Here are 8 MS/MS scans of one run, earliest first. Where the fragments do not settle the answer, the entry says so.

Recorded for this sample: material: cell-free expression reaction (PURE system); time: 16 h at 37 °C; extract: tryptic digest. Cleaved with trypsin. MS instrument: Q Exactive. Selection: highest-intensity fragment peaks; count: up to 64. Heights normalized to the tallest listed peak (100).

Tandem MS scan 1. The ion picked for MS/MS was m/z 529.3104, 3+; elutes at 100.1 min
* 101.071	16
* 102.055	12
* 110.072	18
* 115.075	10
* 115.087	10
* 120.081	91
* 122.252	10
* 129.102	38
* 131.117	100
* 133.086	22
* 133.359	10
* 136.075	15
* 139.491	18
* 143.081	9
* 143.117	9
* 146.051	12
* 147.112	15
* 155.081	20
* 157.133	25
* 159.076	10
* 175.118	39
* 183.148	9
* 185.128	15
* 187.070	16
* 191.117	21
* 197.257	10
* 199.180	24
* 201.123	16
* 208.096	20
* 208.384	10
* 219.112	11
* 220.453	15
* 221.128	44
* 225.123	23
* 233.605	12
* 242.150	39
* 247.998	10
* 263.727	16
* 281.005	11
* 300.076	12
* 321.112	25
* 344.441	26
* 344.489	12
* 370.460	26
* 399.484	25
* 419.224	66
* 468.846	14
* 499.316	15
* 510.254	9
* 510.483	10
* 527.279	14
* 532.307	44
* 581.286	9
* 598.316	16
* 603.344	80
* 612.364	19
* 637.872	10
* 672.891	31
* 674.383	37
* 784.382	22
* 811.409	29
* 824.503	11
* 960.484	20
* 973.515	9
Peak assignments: 101.071: imm Q; 102.055: imm E; 120.081: imm F; 175.118: y(1); 225.123: b(2)-NH3; 242.150: b(2); 499.316: y(9)^2; 612.364: y(5)-NH3; 672.891: y(12)^2; 824.503: y(7)-NH3
Likeliest peptide: LQAFEGVVIAIRNR
Confidence: low, 60%
Also possible: n/a
Precursor neutral mass: 1584.909 Da

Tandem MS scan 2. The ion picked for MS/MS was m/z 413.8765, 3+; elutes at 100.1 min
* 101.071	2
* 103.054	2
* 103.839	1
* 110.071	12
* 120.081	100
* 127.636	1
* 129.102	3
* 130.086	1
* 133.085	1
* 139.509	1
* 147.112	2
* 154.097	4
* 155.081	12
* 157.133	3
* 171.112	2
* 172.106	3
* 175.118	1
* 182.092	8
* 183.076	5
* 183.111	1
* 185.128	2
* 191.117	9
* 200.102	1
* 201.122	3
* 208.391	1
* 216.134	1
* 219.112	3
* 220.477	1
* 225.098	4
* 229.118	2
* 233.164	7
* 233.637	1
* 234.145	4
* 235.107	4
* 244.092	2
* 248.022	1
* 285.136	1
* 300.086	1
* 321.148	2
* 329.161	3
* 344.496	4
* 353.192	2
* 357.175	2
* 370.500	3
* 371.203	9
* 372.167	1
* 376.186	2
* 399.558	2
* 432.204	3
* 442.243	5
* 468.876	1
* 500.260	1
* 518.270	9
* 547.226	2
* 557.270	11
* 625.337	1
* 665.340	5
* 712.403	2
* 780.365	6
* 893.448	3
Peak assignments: 101.071: a(1); 110.071: imm H; 120.081: imm F; 129.102: y(1)-H2O; 130.086: y(1)-NH3; 147.112: y(1); 172.106: a(2); 182.092: b(2)-H2O; 183.076: b(2)-NH3; 191.117: int. AF-CO; 200.102: b(2); 201.122: int. LD-CO; 216.134: y(2)-H2O; 219.112: int. AF; 225.098: int. HS; 229.118: int. LD; 234.145: y(2); 285.136: int. FH; 329.161: b(3)-H2O; 353.192: y(3)-H2O; 371.203: y(3); 372.167: int. FHS; 376.186: int. FLD; 432.204: int. FFH; 442.243: b(4)-H2O; 500.260: y(4)-H2O; 518.270: y(4); 547.226: int. DFFH; 557.270: b(5)-H2O; 665.340: y(5); 780.365: y(6); 893.448: y(7)
Likeliest peptide: QAFLDFFHSK
Confidence: high, 99%
Also possible: n/a
Calculated monoisotopic mass: 1238.6084 Da
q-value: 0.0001
Precursor neutral mass: 1238.608 Da

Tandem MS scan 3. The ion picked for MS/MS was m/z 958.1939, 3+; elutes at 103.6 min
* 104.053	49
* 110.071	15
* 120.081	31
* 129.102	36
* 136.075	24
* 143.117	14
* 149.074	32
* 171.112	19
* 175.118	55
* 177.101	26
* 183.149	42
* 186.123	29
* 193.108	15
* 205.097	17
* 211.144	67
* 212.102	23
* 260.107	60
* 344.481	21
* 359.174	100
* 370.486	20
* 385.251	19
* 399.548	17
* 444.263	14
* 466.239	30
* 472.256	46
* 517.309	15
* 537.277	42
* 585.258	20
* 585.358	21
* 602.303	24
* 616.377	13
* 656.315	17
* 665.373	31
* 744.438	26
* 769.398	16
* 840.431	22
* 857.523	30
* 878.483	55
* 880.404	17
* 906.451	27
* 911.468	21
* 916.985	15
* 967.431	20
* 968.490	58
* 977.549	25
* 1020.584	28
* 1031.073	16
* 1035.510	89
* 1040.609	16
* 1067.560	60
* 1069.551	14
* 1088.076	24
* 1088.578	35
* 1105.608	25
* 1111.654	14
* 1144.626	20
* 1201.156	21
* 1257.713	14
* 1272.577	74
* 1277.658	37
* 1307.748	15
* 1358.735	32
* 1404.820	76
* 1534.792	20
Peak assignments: 104.053: imm M; 136.075: imm Y; 175.118: y(1); 260.107: b(2); 359.174: b(3); 444.263: a(4); 466.239: y(4); 472.256: b(4); 537.277: y(5); 602.303: y(11)-NH3^2; 665.373: y(6); 878.483: y(8); 916.985: y(18)^2; 977.549: y(9); 1040.609: b(9); 1088.076: y(21)^2; 1088.578: y(10)-NH3; 1105.608: y(10); 1111.654: b(10); 1144.626: y(22)^2; 1201.156: y(23)^2; 1257.713: y(24)^2; 1277.658: y(12); 1534.792: y(15)
Likeliest peptide: MQVILLDKVANLGSLGDQVNVKAGYAR
Confidence: high, 99%
Also possible: n/a
Calculated monoisotopic mass: 2871.5640 Da
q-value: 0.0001
Precursor neutral mass: 2871.560 Da

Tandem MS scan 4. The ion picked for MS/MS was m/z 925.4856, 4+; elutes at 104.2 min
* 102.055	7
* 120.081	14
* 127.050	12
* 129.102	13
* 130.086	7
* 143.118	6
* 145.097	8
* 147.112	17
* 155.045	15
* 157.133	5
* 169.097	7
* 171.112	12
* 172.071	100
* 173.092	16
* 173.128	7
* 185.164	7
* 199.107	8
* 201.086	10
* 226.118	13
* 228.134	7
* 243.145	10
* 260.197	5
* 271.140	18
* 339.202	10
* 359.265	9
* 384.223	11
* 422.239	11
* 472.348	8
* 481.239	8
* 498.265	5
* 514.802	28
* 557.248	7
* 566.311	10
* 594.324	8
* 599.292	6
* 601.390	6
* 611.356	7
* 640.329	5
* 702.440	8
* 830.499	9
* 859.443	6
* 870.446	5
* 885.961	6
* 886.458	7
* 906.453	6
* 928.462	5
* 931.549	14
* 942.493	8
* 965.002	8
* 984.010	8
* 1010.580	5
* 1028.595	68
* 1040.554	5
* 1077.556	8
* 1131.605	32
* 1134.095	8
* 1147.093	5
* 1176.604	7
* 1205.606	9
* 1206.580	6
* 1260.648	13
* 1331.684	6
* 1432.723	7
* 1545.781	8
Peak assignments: 102.055: imm E; 120.081: imm F; 129.102: y(1)-H2O; 130.086: y(1)-NH3; 143.118: int. LG-CO; 145.097: int. TA-CO; 147.112: y(1); 155.045: b(2)-NH3; 169.097: int. PA; 171.112: int. LG; 172.071: b(2); 173.092: int. TA; 199.107: int. PT; 201.086: int. AE; 226.118: int. PAG; 228.134: int. IN; 243.145: a(3); 260.197: y(2); 271.140: b(3); 339.202: int. QLP; 359.265: y(3); 384.223: b(4); 472.348: y(4); 481.239: b(5)-NH3; 498.265: b(5); 514.802: y(9)^2; 566.311: y(10)^2; 594.324: b(6)-NH3; 601.390: y(5); 611.356: b(6); 702.440: y(6); 830.499: y(7); 885.961: y(17)^2; 886.458: y(17)^2+i; 931.549: y(8); 965.002: b(18)^2; 1010.580: y(9)-H2O; 1028.595: y(9); 1077.556: b(21)^2; 1131.605: y(10); 1134.095: b(22)^2; 1260.648: y(11); 1331.684: y(12); 1432.723: y(13)
Likeliest peptide: GNVINLSLGFSHPVDHQLPAGITAECPTQTEIVLK
Confidence: high, 99%
Also possible: n/a
Calculated monoisotopic mass: 3697.9138 Da
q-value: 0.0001
Precursor neutral mass: 3697.913 Da

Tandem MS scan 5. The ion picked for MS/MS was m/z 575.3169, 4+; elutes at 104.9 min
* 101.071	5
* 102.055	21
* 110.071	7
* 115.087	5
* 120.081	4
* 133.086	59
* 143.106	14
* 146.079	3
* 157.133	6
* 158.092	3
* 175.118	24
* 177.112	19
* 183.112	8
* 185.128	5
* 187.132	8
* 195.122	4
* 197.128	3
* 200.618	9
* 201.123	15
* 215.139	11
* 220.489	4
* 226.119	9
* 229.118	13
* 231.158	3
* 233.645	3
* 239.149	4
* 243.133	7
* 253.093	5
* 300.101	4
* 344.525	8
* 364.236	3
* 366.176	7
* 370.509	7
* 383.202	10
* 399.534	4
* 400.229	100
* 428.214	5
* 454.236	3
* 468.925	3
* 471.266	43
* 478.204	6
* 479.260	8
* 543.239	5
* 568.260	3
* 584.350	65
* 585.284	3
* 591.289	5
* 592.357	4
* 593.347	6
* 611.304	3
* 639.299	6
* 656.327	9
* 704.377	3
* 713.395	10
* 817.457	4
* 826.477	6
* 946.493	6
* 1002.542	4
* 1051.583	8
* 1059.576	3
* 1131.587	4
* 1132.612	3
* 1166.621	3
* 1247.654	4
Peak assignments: 101.071: imm Q; 102.055: imm E; 110.071: imm H; 157.133: int. AI-CO; 158.092: y(1)-NH3; 175.118: y(1); 185.128: int. AI; 200.618: y(3)^2; 201.123: a(2); 215.139: int. LE-CO; 226.119: int. PQ; 229.118: b(2); 243.133: int. LE; 253.093: int. HD; 364.236: int. LIH; 366.176: int. IHD; 383.202: y(3)-NH3; 400.229: y(3); 428.214: int. LENA; 454.236: y(4)-NH3; 471.266: y(4); 478.204: int. HDPQ; 479.260: int. LIHD; 568.260: b(5)-NH3; 584.350: y(5); 585.284: b(5); 639.299: b(6)-NH3; 656.327: b(6); 713.395: y(6); 826.477: y(7); 1051.583: y(9); 1166.621: y(10); 1247.654: b(11)
Likeliest peptide: LDLENAILIHDPQLELAPQR
Confidence: high, 99%
Also possible: n/a
Calculated monoisotopic mass: 2297.2379 Da
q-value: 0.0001
Precursor neutral mass: 2297.238 Da

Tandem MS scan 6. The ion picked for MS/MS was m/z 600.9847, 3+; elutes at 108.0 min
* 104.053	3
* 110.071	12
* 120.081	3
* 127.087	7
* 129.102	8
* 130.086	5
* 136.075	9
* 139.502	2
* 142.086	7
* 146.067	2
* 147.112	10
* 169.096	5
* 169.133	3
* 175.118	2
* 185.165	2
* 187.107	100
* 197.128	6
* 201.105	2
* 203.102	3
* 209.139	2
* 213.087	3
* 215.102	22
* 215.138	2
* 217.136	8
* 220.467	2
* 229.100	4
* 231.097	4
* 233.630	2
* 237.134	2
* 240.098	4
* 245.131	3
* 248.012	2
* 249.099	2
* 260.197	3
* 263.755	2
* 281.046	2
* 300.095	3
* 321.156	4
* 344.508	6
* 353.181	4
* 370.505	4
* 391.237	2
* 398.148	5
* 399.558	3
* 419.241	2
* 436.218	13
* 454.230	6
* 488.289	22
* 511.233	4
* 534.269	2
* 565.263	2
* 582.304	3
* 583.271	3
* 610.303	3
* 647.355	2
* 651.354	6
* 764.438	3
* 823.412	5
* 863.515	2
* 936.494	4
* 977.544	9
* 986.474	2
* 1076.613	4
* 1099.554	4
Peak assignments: 104.053: imm M; 110.071: imm H; 129.102: y(1)-H2O; 130.086: y(1)-NH3; 136.075: imm Y; 147.112: y(1); 187.107: a(2); 201.105: int. PM-CO; 209.139: int. HV-CO; 215.102: b(2); 217.136: int. LM-CO; 229.100: int. PM; 237.134: int. HV; 245.131: int. LM; 260.197: y(2); 391.237: y(3); 398.148: int. MEH; 488.289: y(4); 511.233: int. LMEH; 651.354: y(5); 764.438: y(6); 863.515: y(7); 977.544: y(8); 1076.613: y(9)
Likeliest peptide: DVLMEHVNVLYPMLK
Confidence: high, 99%
Also possible: n/a
Calculated monoisotopic mass: 1799.9314 Da
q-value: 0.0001
Precursor neutral mass: 1799.932 Da

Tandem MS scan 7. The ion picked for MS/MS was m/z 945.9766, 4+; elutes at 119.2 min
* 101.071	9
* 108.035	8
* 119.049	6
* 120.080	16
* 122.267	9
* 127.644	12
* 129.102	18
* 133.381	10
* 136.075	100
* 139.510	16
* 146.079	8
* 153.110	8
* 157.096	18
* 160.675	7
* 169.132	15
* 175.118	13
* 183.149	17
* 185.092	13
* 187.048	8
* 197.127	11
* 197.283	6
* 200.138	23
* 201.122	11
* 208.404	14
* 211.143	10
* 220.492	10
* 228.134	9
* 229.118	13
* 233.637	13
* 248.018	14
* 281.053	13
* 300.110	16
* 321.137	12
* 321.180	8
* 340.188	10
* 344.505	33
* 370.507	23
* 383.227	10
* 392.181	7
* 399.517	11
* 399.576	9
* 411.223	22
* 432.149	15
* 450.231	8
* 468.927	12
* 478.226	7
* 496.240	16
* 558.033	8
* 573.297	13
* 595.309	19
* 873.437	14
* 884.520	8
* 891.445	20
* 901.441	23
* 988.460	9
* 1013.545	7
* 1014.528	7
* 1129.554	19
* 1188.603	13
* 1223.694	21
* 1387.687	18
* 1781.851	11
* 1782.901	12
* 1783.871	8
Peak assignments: 101.071: imm Q; 129.102: a(2); 136.075: imm Y; 157.096: b(2); 175.118: y(1); 392.181: int. IDY; 411.223: int. PVDV; 496.240: int. PSPVD; 573.297: y(5); 595.309: int. PSPVDV; 873.437: y(8); 891.445: y(17)^2; 901.441: b(9); 988.460: y(9); 1014.528: b(10); 1129.554: b(11); 1188.603: y(23)^2; 1387.687: b(13)-H2O
Likeliest peptide: GVQAM(ox)LDAVIDYLPSPVDVPAINGILDDGKDTPAER
Confidence: fairly high, 90%
Also possible: n/a
Calculated monoisotopic mass: 3779.8928 Da
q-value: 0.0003
Precursor neutral mass: 3779.877 Da

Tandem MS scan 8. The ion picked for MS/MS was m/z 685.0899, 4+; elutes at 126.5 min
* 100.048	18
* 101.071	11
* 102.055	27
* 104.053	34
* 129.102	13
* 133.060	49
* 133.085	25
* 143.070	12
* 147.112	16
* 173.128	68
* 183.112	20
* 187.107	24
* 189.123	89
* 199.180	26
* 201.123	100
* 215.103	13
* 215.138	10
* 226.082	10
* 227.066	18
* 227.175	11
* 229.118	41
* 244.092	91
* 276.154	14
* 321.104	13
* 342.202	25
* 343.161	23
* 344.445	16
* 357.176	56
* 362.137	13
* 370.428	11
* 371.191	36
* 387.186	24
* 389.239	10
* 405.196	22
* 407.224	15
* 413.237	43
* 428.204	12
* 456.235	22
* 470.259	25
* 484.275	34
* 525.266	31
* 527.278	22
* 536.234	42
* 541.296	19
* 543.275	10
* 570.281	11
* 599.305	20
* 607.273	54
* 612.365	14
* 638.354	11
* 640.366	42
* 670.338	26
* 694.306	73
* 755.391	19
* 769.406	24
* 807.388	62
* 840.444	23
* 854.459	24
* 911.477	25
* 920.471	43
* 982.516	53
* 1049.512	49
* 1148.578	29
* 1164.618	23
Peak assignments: 101.071: imm Q; 102.055: imm E; 104.053: imm M; 129.102: y(1)-H2O; 147.112: y(1); 173.128: int. IS-CO; 183.112: int. IS-H2O; 187.107: int. SV; 199.180: int. II-CO; 201.123: int. IS; 215.103: int. DV; 226.082: b(2)-H2O; 227.066: b(2)-NH3; 227.175: int. II; 244.092: b(2); 276.154: y(2); 357.176: b(3); 362.137: int. VM(ox)D; 371.191: int. EAVA; 387.186: y(3)-H2O; 405.196: y(3); 470.259: b(4); 525.266: y(9)^2; 536.234: y(4); 599.305: b(5); 607.273: y(5); 670.338: b(6); 694.306: y(6); 769.406: b(7); 807.388: y(7); 840.444: b(8); 911.477: b(9); 920.471: y(8); 1049.512: y(9); 1148.578: y(10)
Likeliest peptide: DQIIEAVAAMSVM(ox)DVVELISAMEEK
Confidence: low, 50%
Also possible: DQIIEAVAAM(ox)SVMDVVELISAMEEK (low, 45%)
These differ only in where the modification sits.
Precursor neutral mass: 2736.330 Da
Apparently also in the isolation window: LDLAAGVDVQISLG/2 at m/z 685.88, with 189.123: y(2); 229.118: b(2); 342.202: b(3); 389.239: y(4); 413.237: b(4); 484.275: b(5); 541.296: b(6); 640.366: b(7); 755.391: b(8); 854.459: b(9); 982.516: b(10)